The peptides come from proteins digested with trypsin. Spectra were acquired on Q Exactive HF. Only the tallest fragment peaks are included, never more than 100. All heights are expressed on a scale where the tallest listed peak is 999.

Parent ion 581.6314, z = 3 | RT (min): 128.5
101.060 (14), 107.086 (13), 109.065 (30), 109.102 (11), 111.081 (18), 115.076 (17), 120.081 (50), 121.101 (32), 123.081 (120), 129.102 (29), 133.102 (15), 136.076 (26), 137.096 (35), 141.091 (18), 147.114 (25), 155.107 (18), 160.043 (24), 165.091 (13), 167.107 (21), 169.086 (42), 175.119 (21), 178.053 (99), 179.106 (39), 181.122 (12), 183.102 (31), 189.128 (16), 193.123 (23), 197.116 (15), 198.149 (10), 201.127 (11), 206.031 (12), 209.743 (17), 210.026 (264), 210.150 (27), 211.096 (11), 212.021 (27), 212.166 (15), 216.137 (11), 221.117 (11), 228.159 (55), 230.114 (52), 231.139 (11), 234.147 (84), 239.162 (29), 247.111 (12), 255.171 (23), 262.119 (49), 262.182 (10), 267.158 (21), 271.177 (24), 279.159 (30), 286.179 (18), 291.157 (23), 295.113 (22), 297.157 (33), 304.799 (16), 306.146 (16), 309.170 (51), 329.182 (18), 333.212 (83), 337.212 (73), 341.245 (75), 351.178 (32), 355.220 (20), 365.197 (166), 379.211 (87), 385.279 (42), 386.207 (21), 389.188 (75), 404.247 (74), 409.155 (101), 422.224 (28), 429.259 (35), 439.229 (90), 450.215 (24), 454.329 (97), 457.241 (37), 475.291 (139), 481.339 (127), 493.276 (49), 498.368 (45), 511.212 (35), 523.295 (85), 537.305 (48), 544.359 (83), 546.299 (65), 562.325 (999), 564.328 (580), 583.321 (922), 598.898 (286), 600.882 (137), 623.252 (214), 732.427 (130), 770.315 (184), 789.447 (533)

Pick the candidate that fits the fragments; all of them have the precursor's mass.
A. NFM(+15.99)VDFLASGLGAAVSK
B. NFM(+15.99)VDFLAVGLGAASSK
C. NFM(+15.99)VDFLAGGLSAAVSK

Select C (NFM(+15.99)VDFLAGGLSAAVSK). The b and y ion matches total 11 for A, 7 for B and 13 for C.

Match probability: 99%
Peaks accounted for: 562.325 is y6, 789.447 is y9, 623.252 is b5, 770.315 is b6, 475.291 is y5, 732.427 is y8, 409.155 is b3, 234.147 is y2, 333.212 is y3, 404.247 is y4, 230.114 is int SAA, 120.081 is imm. F, 262.119 is b2, 129.102 is y1-H2O, 422.224 is y10-NH3^2, 147.114 is y1, 167.107 is y3^2, 329.182 is int GLSA, 216.137 is y2-H2O